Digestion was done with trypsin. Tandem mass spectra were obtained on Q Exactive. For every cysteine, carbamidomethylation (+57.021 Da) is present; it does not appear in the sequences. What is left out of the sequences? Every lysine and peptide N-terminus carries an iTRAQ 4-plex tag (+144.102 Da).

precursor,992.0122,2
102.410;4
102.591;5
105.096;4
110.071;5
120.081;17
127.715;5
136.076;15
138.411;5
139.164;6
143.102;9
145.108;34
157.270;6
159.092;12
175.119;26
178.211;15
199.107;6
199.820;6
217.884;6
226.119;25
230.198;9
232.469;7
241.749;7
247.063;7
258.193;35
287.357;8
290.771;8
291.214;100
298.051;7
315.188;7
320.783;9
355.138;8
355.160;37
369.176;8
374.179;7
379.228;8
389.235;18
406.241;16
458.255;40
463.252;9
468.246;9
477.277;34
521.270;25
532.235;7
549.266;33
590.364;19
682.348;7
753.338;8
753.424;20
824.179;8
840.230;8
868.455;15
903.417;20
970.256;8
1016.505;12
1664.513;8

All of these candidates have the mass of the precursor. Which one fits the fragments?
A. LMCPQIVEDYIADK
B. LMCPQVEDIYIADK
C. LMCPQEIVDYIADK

The answer is C. The counts of b and y ions that match are 9 for A, 8 for B and 11 for C.

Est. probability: 99%
Peak annotations:
Y immonium	136.076
tag ion	145.108
PQ internal	226.119
a1	230.198
b1	258.193
y1	291.214
PQE internal	355.160
b2	389.235
y2	406.241
PQEI internal	468.246
y3	477.277
a3	521.270
b3	549.266
y4	590.364
y5	753.424
y6	868.455
b6	903.417
b7	1016.505